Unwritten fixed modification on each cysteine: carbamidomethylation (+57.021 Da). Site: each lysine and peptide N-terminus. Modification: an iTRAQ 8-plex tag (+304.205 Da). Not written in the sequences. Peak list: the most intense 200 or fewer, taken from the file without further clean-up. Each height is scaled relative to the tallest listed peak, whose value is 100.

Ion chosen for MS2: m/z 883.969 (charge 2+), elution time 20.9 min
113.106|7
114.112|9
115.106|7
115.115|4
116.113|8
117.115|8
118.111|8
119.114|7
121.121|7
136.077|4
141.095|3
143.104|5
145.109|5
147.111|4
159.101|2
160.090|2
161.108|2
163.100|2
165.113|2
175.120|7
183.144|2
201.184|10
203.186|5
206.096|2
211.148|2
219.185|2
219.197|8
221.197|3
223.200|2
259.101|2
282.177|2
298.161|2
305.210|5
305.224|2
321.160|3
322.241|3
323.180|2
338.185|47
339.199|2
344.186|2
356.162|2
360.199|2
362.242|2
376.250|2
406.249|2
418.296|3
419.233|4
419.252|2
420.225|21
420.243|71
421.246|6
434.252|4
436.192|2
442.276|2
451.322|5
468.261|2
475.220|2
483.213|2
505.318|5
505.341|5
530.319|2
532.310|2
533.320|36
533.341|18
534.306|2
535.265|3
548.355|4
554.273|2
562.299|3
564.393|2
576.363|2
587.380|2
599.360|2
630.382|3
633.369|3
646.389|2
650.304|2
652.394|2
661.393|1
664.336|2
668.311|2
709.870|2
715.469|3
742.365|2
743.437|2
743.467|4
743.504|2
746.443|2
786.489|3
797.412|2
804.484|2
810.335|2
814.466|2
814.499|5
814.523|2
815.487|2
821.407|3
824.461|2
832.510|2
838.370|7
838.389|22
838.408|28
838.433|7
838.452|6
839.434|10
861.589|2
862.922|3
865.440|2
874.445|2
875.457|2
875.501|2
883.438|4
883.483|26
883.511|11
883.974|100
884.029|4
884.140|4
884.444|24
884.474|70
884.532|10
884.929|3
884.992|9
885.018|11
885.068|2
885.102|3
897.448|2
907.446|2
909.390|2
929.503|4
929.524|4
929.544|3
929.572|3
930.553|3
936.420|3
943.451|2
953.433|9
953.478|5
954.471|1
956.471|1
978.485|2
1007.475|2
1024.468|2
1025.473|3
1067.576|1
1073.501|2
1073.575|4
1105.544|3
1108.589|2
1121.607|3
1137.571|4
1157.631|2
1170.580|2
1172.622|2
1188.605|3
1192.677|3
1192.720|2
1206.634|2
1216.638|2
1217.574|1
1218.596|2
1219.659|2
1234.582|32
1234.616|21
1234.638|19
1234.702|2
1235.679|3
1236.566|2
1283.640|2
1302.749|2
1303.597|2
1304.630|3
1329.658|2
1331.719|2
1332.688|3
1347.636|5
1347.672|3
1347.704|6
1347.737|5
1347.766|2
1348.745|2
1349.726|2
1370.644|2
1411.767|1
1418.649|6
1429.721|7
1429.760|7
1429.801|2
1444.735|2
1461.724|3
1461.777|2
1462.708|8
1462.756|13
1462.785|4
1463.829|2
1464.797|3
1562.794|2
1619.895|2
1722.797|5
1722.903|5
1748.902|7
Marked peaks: 175.120 y1, 338.185 y2, 668.311 y5, 838.408 y7, 953.433 y8, 1024.468 y9, 1137.571 y10, 1234.616 y11, 1347.704 y12, 420.243 b1, 533.320 b2, 630.382 b3, 743.467 b4, 814.499 b5, 929.524 b6, 1429.760 b11, 321.160 y2-17, 436.192 y3-17, 650.304 y5-18, 936.420 y8-17, 1217.574 y11-17, 1411.767 b11-18, 505.341 a2, 715.469 a4, 875.457 precursor-17^2, 883.974 precursor^2, 136.077 imm. Y, 113.106 reporter ion, 114.112 reporter ion, 115.106 reporter ion, 115.115 reporter ion, 116.113 reporter ion, 117.115 reporter ion, 118.111 reporter ion, 119.114 reporter ion, 121.121 reporter ion, 421.246 b1 M+1
Peptide: DIPIAN[Deamidated]GINTDYR
Chance of being right: 99%
Next best: none found
Formula: C70[13C]7H123N20[15N]O26 | Calculated monoisotopic mass: 1765.9153 Da | Backbone bonds with an ion: 9 of 12 | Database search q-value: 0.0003 | Stretches of unproven order: G7-I8, N9-D11

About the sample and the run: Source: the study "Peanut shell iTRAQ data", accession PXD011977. Sample source (organism): Arachis hypogaea. Sample conditions: run type: fraction series; material: shell; extract: high-pH reversed-phase peptide fraction; itraq channels: mixed treatment conditions. Enzymatic digestion was performed using trypsin. Analysis was carried out on TripleTOF 5600.